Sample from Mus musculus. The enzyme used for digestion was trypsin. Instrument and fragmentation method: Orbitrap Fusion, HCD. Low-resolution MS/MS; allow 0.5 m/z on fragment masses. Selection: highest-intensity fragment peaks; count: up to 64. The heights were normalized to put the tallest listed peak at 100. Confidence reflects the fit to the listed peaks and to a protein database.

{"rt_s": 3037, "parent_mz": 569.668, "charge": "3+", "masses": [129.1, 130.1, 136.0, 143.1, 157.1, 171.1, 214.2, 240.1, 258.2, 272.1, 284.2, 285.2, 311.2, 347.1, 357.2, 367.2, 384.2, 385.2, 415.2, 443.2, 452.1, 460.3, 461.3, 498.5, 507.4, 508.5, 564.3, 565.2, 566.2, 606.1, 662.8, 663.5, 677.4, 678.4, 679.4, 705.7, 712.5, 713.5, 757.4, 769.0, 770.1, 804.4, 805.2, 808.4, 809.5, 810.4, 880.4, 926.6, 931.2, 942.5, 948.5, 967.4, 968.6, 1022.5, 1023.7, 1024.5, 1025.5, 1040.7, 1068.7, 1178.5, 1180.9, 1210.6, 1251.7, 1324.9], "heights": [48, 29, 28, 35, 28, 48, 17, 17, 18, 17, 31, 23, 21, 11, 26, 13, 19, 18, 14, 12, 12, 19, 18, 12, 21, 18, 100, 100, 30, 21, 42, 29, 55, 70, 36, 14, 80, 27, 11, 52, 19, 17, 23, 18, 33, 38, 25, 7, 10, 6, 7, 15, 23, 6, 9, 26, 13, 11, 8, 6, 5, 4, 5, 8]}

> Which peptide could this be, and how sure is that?
VAIVNAVGNRLNEPLK (99%)

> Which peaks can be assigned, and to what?
357.2 (y3) | 1040.7 (y9) | 1210.6 (y11) | 606.1 (y11²⁺) | 1324.9 (y12) | 662.8 (y12²⁺) | 712.5 (y13²⁺) | 769.0 (y14²⁺) | 804.4 (y15²⁺) | 171.1 (b2) | 284.2 (b3) | 129.1 (y1-H2O) | 1022.5 (y9-H2O) | 143.1 (a2)

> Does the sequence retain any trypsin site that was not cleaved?
1 missed, following R10.

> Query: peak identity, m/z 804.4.
m/z 804.4 is identified as y15²⁺, representing the last 15 residues (AIVNAVGNRLNEPLK), charge 2+.

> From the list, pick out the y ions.
y3, y9, y11, y12, y13, y14 and y15.

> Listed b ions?
b2 and b3.